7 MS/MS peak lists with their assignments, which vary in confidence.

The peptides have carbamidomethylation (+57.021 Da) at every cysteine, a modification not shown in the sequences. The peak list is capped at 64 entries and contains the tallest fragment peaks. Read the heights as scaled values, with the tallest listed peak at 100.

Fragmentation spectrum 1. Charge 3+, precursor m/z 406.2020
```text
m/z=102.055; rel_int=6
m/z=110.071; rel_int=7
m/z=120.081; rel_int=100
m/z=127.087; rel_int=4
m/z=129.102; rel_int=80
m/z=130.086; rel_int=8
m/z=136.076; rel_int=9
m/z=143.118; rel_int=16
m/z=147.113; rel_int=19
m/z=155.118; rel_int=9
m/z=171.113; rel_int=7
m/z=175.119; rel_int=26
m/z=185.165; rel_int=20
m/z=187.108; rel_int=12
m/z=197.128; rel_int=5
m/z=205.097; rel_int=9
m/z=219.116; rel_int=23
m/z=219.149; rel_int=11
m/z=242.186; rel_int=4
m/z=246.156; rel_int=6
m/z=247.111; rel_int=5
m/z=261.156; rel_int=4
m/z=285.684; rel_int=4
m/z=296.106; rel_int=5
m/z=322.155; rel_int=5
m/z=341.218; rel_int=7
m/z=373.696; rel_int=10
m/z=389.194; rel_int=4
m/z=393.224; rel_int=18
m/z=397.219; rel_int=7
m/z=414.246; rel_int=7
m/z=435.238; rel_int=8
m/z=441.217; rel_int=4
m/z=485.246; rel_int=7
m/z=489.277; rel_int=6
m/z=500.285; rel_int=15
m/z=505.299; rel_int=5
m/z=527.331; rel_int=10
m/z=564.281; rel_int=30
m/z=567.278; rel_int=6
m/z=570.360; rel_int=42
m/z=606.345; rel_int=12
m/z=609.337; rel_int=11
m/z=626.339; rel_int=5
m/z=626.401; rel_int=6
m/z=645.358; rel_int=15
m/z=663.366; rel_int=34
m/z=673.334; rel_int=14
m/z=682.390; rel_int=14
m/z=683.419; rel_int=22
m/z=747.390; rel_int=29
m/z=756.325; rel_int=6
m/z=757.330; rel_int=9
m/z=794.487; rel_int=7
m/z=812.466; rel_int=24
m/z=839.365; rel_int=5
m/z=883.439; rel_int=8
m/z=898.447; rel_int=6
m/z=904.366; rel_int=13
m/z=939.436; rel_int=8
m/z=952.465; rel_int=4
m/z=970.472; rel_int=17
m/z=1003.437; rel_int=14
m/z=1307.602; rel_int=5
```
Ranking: not identified
Observed mass: 1215.584 Da

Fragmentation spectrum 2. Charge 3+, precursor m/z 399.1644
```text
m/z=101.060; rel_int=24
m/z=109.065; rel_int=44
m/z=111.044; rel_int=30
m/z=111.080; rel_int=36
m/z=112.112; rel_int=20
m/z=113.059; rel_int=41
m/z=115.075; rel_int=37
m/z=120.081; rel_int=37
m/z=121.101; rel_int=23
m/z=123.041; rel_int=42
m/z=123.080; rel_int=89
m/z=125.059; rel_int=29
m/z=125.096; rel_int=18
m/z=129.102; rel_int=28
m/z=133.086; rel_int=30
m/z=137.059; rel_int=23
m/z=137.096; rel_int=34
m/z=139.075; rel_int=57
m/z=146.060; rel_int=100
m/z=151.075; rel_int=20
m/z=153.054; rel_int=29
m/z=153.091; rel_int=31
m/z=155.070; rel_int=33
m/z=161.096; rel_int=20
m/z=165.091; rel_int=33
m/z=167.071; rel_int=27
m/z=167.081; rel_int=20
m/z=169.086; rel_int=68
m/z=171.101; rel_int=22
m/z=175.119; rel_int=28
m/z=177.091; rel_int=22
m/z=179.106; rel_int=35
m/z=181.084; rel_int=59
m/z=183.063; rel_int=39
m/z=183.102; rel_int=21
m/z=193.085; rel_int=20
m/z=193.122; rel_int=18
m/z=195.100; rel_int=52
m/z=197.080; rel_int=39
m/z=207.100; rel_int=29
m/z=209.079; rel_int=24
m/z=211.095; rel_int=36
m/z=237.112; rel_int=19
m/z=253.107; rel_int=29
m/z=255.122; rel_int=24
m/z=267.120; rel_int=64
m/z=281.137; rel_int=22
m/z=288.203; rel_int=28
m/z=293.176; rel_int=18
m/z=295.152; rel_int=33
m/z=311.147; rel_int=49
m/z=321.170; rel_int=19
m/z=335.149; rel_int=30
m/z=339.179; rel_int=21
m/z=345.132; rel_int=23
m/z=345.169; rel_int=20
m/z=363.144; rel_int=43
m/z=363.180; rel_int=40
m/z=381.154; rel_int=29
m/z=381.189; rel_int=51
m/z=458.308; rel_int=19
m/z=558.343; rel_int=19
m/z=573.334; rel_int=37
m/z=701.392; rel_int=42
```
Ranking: none found
Observed mass: 1194.471 Da

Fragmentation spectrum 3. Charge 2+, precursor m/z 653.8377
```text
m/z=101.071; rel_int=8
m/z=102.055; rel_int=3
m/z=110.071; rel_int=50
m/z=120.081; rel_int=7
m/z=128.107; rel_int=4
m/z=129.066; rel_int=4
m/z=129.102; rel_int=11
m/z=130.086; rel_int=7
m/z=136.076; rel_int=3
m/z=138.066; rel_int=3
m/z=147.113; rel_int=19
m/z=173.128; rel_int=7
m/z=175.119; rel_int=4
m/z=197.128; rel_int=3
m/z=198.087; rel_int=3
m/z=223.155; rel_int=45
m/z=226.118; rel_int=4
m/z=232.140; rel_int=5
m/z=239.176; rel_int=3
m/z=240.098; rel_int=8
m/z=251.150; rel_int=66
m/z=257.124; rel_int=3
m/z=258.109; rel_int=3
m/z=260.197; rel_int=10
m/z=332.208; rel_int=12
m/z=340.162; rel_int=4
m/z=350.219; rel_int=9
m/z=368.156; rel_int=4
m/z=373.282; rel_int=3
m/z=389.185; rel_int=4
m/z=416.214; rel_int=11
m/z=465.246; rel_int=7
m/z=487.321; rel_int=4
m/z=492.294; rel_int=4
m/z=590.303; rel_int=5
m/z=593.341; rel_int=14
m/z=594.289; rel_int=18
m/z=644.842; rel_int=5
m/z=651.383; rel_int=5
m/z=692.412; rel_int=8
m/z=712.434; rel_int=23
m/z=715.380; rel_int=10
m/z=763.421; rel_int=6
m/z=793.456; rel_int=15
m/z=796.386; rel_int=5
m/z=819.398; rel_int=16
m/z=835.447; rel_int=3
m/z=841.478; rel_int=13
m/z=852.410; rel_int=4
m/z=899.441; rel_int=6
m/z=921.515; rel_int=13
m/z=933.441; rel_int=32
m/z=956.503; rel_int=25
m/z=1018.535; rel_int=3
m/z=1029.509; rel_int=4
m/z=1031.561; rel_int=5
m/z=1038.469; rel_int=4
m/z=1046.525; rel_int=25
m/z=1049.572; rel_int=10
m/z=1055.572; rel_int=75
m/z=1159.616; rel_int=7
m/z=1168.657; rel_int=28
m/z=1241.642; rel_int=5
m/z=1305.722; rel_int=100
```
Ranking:
#1 EQQQTVTFLGR	90%
Modifications: none | Observed mass: 1305.661 Da
Peak annotations:
```text
m/z=101.071; rel_int=8; id=immonium Q
m/z=102.055; rel_int=3; id=a1
m/z=110.071; rel_int=50; id=n/a
m/z=120.081; rel_int=7; id=immonium F
m/z=128.107; rel_int=4; id=n/a
m/z=129.066; rel_int=4; id=n/a
m/z=129.102; rel_int=11; id=n/a
m/z=130.086; rel_int=7; id=n/a
m/z=136.076; rel_int=3; id=n/a
m/z=138.066; rel_int=3; id=n/a
m/z=147.113; rel_int=19; id=n/a
m/z=173.128; rel_int=7; id=n/a
m/z=175.119; rel_int=4; id=y1
m/z=197.128; rel_int=3; id=n/a
m/z=198.087; rel_int=3; id=n/a
m/z=223.155; rel_int=45; id=n/a
m/z=226.118; rel_int=4; id=n/a
m/z=232.140; rel_int=5; id=y2
m/z=239.176; rel_int=3; id=n/a
m/z=240.098; rel_int=8; id=b2-H2O
m/z=251.150; rel_int=66; id=n/a
m/z=257.124; rel_int=3; id=n/a
m/z=258.109; rel_int=3; id=b2
m/z=260.197; rel_int=10; id=n/a
m/z=332.208; rel_int=12; id=n/a
m/z=340.162; rel_int=4; id=n/a
m/z=350.219; rel_int=9; id=n/a
m/z=368.156; rel_int=4; id=b3-H2O
m/z=373.282; rel_int=3; id=n/a
m/z=389.185; rel_int=4; id=n/a
m/z=416.214; rel_int=11; id=n/a
m/z=465.246; rel_int=7; id=n/a
m/z=487.321; rel_int=4; id=n/a
m/z=492.294; rel_int=4; id=y4
m/z=590.303; rel_int=5; id=n/a
m/z=593.341; rel_int=14; id=y5
m/z=594.289; rel_int=18; id=n/a
m/z=644.842; rel_int=5; id=parent-H2O++
m/z=651.383; rel_int=5; id=n/a
m/z=692.412; rel_int=8; id=y6
m/z=712.434; rel_int=23; id=n/a
m/z=715.380; rel_int=10; id=n/a
m/z=763.421; rel_int=6; id=n/a
m/z=793.456; rel_int=15; id=y7
m/z=796.386; rel_int=5; id=n/a
m/z=819.398; rel_int=16; id=n/a
m/z=835.447; rel_int=3; id=n/a
m/z=841.478; rel_int=13; id=n/a
m/z=852.410; rel_int=4; id=n/a
m/z=899.441; rel_int=6; id=n/a
m/z=921.515; rel_int=13; id=y8
m/z=933.441; rel_int=32; id=n/a
m/z=956.503; rel_int=25; id=n/a
m/z=1018.535; rel_int=3; id=n/a
m/z=1029.509; rel_int=4; id=n/a
m/z=1031.561; rel_int=5; id=y9-H2O
m/z=1038.469; rel_int=4; id=n/a
m/z=1046.525; rel_int=25; id=n/a
m/z=1049.572; rel_int=10; id=y9
m/z=1055.572; rel_int=75; id=n/a
m/z=1159.616; rel_int=7; id=y10-H2O
m/z=1168.657; rel_int=28; id=n/a
m/z=1241.642; rel_int=5; id=n/a
m/z=1305.722; rel_int=100; id=n/a
```

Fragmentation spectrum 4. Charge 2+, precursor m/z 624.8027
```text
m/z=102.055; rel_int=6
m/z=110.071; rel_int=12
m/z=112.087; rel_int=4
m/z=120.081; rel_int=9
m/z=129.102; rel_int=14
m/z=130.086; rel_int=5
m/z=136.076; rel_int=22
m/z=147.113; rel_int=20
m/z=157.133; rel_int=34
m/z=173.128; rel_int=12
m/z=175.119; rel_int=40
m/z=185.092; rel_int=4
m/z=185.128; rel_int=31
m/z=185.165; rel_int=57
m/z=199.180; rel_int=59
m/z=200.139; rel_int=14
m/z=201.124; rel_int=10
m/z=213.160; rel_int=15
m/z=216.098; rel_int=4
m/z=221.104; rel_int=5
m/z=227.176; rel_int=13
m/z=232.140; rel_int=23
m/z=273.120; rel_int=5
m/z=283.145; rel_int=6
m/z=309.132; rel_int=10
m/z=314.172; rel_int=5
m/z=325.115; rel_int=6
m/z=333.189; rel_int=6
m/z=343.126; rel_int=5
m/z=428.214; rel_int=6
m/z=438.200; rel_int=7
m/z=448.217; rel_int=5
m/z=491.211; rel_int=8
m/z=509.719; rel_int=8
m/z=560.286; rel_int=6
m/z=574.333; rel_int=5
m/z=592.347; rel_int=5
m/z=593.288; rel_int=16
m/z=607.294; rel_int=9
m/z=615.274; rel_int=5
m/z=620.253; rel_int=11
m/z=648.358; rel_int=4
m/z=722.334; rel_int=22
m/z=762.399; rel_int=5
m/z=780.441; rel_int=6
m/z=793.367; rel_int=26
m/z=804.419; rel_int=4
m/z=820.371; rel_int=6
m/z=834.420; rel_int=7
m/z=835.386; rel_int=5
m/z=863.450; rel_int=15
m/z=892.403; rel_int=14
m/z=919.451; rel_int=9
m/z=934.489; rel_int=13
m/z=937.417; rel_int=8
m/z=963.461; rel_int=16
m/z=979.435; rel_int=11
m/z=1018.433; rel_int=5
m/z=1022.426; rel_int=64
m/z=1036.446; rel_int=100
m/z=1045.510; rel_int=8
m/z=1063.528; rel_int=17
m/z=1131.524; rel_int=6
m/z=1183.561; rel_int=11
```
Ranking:
#1 LISDTVEGDDGK	75%
Observed mass: 1247.591 Da
Peak annotations:
```text
m/z=102.055; rel_int=6; id=immonium E
m/z=110.071; rel_int=12; id=n/a
m/z=112.087; rel_int=4; id=n/a
m/z=120.081; rel_int=9; id=n/a
m/z=129.102; rel_int=14; id=y1-H2O
m/z=130.086; rel_int=5; id=y1-NH3
m/z=136.076; rel_int=22; id=n/a
m/z=147.113; rel_int=20; id=y1
m/z=157.133; rel_int=34; id=n/a
m/z=173.128; rel_int=12; id=n/a
m/z=175.119; rel_int=40; id=n/a
m/z=185.092; rel_int=4; id=n/a
m/z=185.128; rel_int=31; id=n/a
m/z=185.165; rel_int=57; id=n/a
m/z=199.180; rel_int=59; id=a2
m/z=200.139; rel_int=14; id=n/a
m/z=201.124; rel_int=10; id=n/a
m/z=213.160; rel_int=15; id=n/a
m/z=216.098; rel_int=4; id=n/a
m/z=221.104; rel_int=5; id=n/a
m/z=227.176; rel_int=13; id=b2
m/z=232.140; rel_int=23; id=n/a
m/z=273.120; rel_int=5; id=n/a
m/z=283.145; rel_int=6; id=n/a
m/z=309.132; rel_int=10; id=n/a
m/z=314.172; rel_int=5; id=n/a
m/z=325.115; rel_int=6; id=n/a
m/z=333.189; rel_int=6; id=n/a
m/z=343.126; rel_int=5; id=n/a
m/z=428.214; rel_int=6; id=n/a
m/z=438.200; rel_int=7; id=n/a
m/z=448.217; rel_int=5; id=n/a
m/z=491.211; rel_int=8; id=y5
m/z=509.719; rel_int=8; id=n/a
m/z=560.286; rel_int=6; id=n/a
m/z=574.333; rel_int=5; id=n/a
m/z=592.347; rel_int=5; id=n/a
m/z=593.288; rel_int=16; id=n/a
m/z=607.294; rel_int=9; id=n/a
m/z=615.274; rel_int=5; id=n/a
m/z=620.253; rel_int=11; id=y6
m/z=648.358; rel_int=4; id=n/a
m/z=722.334; rel_int=22; id=n/a
m/z=762.399; rel_int=5; id=n/a
m/z=780.441; rel_int=6; id=n/a
m/z=793.367; rel_int=26; id=n/a
m/z=804.419; rel_int=4; id=n/a
m/z=820.371; rel_int=6; id=y8
m/z=834.420; rel_int=7; id=n/a
m/z=835.386; rel_int=5; id=n/a
m/z=863.450; rel_int=15; id=n/a
m/z=892.403; rel_int=14; id=n/a
m/z=919.451; rel_int=9; id=n/a
m/z=934.489; rel_int=13; id=n/a
m/z=937.417; rel_int=8; id=n/a
m/z=963.461; rel_int=16; id=n/a
m/z=979.435; rel_int=11; id=n/a
m/z=1018.433; rel_int=5; id=n/a
m/z=1022.426; rel_int=64; id=y10
m/z=1036.446; rel_int=100; id=n/a
m/z=1045.510; rel_int=8; id=n/a
m/z=1063.528; rel_int=17; id=n/a
m/z=1131.524; rel_int=6; id=n/a
m/z=1183.561; rel_int=11; id=n/a
```

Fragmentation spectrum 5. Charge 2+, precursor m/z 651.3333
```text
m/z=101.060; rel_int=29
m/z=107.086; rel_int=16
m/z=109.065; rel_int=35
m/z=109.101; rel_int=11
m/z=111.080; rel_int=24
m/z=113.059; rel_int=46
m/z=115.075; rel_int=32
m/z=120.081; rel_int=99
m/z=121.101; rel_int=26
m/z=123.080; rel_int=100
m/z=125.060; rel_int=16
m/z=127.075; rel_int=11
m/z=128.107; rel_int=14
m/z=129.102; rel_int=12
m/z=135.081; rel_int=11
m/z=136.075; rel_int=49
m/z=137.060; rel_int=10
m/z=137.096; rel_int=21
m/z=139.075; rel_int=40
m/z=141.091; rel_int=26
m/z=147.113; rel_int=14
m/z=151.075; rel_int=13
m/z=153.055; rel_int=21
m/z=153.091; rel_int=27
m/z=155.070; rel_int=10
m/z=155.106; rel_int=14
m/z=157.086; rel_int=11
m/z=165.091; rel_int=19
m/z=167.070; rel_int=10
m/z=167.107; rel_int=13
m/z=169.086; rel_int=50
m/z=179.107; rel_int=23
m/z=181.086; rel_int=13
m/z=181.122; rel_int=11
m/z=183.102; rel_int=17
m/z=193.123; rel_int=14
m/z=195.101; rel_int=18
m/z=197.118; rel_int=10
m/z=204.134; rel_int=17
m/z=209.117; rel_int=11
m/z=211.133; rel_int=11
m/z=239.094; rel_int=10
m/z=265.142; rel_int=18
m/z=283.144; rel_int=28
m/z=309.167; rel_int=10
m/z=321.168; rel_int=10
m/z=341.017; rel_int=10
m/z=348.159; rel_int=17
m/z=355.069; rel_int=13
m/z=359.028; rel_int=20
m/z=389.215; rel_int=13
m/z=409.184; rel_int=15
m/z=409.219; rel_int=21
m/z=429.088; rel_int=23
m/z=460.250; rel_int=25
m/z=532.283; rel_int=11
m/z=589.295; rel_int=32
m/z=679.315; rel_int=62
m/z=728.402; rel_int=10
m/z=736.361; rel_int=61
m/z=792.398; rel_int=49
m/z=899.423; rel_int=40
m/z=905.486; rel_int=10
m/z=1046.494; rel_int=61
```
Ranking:
#1 RVARDDGEQAGK	55%
Observed mass: 1300.652 Da
Peak annotations:
```text
m/z=101.060; rel_int=29; id=n/a
m/z=107.086; rel_int=16; id=n/a
m/z=109.065; rel_int=35; id=n/a
m/z=109.101; rel_int=11; id=n/a
m/z=111.080; rel_int=24; id=n/a
m/z=113.059; rel_int=46; id=n/a
m/z=115.075; rel_int=32; id=n/a
m/z=120.081; rel_int=99; id=n/a
m/z=121.101; rel_int=26; id=n/a
m/z=123.080; rel_int=100; id=n/a
m/z=125.060; rel_int=16; id=n/a
m/z=127.075; rel_int=11; id=n/a
m/z=128.107; rel_int=14; id=n/a
m/z=129.102; rel_int=12; id=y1-H2O
m/z=135.081; rel_int=11; id=n/a
m/z=136.075; rel_int=49; id=n/a
m/z=137.060; rel_int=10; id=n/a
m/z=137.096; rel_int=21; id=n/a
m/z=139.075; rel_int=40; id=n/a
m/z=141.091; rel_int=26; id=n/a
m/z=147.113; rel_int=14; id=y1
m/z=151.075; rel_int=13; id=n/a
m/z=153.055; rel_int=21; id=n/a
m/z=153.091; rel_int=27; id=n/a
m/z=155.070; rel_int=10; id=n/a
m/z=155.106; rel_int=14; id=n/a
m/z=157.086; rel_int=11; id=n/a
m/z=165.091; rel_int=19; id=n/a
m/z=167.070; rel_int=10; id=n/a
m/z=167.107; rel_int=13; id=n/a
m/z=169.086; rel_int=50; id=n/a
m/z=179.107; rel_int=23; id=n/a
m/z=181.086; rel_int=13; id=n/a
m/z=181.122; rel_int=11; id=n/a
m/z=183.102; rel_int=17; id=n/a
m/z=193.123; rel_int=14; id=n/a
m/z=195.101; rel_int=18; id=n/a
m/z=197.118; rel_int=10; id=n/a
m/z=204.134; rel_int=17; id=y2
m/z=209.117; rel_int=11; id=n/a
m/z=211.133; rel_int=11; id=n/a
m/z=239.094; rel_int=10; id=n/a
m/z=265.142; rel_int=18; id=n/a
m/z=283.144; rel_int=28; id=n/a
m/z=309.167; rel_int=10; id=n/a
m/z=321.168; rel_int=10; id=n/a
m/z=341.017; rel_int=10; id=n/a
m/z=348.159; rel_int=17; id=n/a
m/z=355.069; rel_int=13; id=n/a
m/z=359.028; rel_int=20; id=n/a
m/z=389.215; rel_int=13; id=n/a
m/z=409.184; rel_int=15; id=n/a
m/z=409.219; rel_int=21; id=n/a
m/z=429.088; rel_int=23; id=n/a
m/z=460.250; rel_int=25; id=n/a
m/z=532.283; rel_int=11; id=y5
m/z=589.295; rel_int=32; id=y6
m/z=679.315; rel_int=62; id=n/a
m/z=728.402; rel_int=10; id=n/a
m/z=736.361; rel_int=61; id=n/a
m/z=792.398; rel_int=49; id=n/a
m/z=899.423; rel_int=40; id=b8
m/z=905.486; rel_int=10; id=n/a
m/z=1046.494; rel_int=61; id=y10
```

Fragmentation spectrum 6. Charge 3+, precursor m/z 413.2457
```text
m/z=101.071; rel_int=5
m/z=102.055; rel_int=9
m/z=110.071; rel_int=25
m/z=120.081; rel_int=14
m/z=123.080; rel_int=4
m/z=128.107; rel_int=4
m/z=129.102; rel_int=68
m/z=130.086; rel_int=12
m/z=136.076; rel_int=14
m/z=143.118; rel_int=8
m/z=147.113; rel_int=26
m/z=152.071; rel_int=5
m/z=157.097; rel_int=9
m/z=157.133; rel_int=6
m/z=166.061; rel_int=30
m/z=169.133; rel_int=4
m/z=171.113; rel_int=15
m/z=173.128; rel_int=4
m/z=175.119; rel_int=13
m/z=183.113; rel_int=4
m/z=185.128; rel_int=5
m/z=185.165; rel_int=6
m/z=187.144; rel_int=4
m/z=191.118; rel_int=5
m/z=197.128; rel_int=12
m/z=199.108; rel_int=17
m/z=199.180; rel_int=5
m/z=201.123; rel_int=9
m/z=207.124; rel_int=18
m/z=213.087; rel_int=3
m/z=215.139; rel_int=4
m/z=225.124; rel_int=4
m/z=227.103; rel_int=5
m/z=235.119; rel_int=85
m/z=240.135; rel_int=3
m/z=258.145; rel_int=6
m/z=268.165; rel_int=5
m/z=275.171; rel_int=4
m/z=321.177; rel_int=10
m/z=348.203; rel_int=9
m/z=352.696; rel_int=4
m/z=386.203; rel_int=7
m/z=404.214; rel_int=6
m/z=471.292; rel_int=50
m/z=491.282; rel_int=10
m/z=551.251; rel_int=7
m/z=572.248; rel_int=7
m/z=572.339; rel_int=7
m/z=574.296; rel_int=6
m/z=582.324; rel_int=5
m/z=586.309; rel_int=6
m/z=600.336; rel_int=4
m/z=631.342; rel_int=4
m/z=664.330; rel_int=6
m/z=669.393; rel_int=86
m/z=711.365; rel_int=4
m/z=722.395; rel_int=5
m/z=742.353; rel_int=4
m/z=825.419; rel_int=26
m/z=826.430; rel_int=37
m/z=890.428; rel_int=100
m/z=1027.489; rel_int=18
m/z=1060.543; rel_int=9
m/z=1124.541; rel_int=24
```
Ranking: no confident match
Observed mass: 1236.715 Da

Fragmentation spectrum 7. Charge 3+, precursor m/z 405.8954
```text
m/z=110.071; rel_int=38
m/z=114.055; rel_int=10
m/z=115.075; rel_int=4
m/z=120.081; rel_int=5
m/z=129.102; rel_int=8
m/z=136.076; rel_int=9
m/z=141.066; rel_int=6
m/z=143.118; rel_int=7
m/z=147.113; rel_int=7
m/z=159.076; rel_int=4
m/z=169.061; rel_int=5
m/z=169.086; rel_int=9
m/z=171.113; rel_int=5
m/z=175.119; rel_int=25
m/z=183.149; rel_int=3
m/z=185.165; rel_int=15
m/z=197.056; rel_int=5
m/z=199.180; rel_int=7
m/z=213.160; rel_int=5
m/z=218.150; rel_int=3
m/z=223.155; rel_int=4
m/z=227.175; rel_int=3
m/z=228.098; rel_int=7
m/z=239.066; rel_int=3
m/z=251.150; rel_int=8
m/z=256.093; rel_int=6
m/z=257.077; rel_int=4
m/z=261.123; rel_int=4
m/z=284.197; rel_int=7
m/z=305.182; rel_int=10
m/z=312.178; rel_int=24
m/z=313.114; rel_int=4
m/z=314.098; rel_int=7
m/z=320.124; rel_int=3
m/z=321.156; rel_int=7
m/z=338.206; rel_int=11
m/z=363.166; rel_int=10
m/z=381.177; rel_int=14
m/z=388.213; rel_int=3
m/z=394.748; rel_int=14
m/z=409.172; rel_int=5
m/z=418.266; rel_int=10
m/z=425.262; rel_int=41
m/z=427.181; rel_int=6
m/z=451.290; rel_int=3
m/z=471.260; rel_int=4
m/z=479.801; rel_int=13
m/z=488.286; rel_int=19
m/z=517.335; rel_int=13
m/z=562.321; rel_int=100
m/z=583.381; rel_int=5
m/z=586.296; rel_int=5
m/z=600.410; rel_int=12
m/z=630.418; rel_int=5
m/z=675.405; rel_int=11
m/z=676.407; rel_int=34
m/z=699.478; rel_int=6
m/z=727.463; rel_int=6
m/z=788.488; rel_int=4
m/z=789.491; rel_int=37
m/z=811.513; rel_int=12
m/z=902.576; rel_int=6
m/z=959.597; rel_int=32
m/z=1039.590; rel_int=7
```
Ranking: unknown
Observed mass: 1214.664 Da

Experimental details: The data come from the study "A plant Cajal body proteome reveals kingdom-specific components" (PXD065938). Origin (species): Nicotiana benthamiana. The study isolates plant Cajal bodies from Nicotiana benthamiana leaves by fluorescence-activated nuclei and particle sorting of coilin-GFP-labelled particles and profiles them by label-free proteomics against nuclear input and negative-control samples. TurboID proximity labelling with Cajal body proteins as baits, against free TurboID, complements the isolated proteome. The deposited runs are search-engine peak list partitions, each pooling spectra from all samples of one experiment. The peptides come from proteins digested with trypsin. The software merged each recognised isotope cluster into one peak at charge 1.